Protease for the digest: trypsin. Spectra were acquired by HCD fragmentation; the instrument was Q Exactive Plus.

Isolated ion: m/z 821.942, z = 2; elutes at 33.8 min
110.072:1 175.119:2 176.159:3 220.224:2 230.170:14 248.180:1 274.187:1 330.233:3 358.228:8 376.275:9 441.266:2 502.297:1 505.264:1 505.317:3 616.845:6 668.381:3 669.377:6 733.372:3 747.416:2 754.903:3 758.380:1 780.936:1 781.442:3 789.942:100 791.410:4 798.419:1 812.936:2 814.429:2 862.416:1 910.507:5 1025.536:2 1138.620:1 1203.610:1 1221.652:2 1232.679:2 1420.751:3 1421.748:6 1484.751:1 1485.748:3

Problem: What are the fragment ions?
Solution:
  376.275 y1+ +K[TMT6plex]
  505.317 y2+ +E
  668.381 y3+ +Y
  910.507 y5+ +EL
  1025.536 y6+ +D
  1138.620 y7+ +L
  358.228 b1+ +[TMT6plex]-Q
  505.264 b2+ +M[Oxidation]
  733.372 b4+ +LD
  862.416 b5+ +E
  1221.652 y8-CH4SO+
  441.266 b2-CH4SO+
  669.377 b4-CH4SO+
  798.419 b5-CH4SO+
  1203.610 b8-CH4SO+
  330.233 a1+
  789.942 precursor-CH4SO++
  812.936 precursor-H2O++
  230.170 tag ion

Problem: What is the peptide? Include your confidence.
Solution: [TMT6plex]-QM[Oxidation]LDELYEK[TMT6plex]
Est. probability: 0.99

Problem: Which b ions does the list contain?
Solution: b1, b2, b4 and b5.

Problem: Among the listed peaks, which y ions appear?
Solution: y1, y2, y3, y5, y6 and y7.

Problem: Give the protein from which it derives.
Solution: Hydroxylamine oxidoreductase (E8L03_19655, A0ABX6NL64), residues 339 to 347; the same sequence is also encoded elsewhere (other genes: 1).

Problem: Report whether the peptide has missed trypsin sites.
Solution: None were missed.